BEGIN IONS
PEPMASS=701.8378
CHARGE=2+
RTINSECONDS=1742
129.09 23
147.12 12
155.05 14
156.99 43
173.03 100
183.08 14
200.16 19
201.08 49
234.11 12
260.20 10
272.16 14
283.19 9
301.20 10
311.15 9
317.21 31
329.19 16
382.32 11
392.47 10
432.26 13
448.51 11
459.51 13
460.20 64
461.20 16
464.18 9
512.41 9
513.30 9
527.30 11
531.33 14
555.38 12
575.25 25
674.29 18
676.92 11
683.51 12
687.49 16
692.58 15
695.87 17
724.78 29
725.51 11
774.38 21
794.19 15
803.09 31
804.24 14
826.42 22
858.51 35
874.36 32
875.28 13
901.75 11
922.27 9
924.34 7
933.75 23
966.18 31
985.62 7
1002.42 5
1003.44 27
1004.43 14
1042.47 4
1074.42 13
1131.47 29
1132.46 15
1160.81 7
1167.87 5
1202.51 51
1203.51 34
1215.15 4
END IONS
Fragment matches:
mz,ion
147.12,y1
234.11,y2
460.20,y4
575.25,y5
674.29,y6
874.36,y8
1003.44,y9
1074.42,y10
1131.47,y11
1202.51,y12
201.08,b2
272.16,b3
329.19,b4
129.09,y1-H2O
183.08,b2-H2O
311.15,b4-H2O
173.03,a2
301.20,a4
461.20,y4 isotope
875.28,y8 isotope
1004.43,y9 isotope
1132.46,y11 isotope
1203.51,y12 isotope
Best match: TVAGAEAEVDPESK, very high, 99%
Modifications: none
Chemical formula: C58H95N15O25
Theoretical neutral mass: 1401.6624 Da
Intensity explained: 50%
Bond coverage: 10 of 13
Protein match: Armadillo repeat containing, X-linked 4 (Armcx4, E9PWM3)
Protein's organism: Mus musculus
Neutral mass: 1401.661 Da
Order not shown by the fragments: T1-V2, A7-E8, P11-E12

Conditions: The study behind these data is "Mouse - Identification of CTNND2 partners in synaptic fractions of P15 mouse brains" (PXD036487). Sample origin: Mus musculus. Brain subcellular fractionation gave CHAPS-solubilised synaptic membranes; co-IP used anti-CTNND2 or IgG cross-linked to protein G magnetic beads; on-bead trypsin/LysC digestion; C18 StageTip desalting; LC-MS/MS on an Orbitrap Fusion. Experimental condition: strain: Swiss; material: brain synaptic membrane fraction; time: postnatal day 15. Protein cleavage by trypsin. The spectra come from Orbitrap Fusion, and fragmentation was by HCD. Low-resolution MS/MS; allow 0.5 m/z on fragment masses.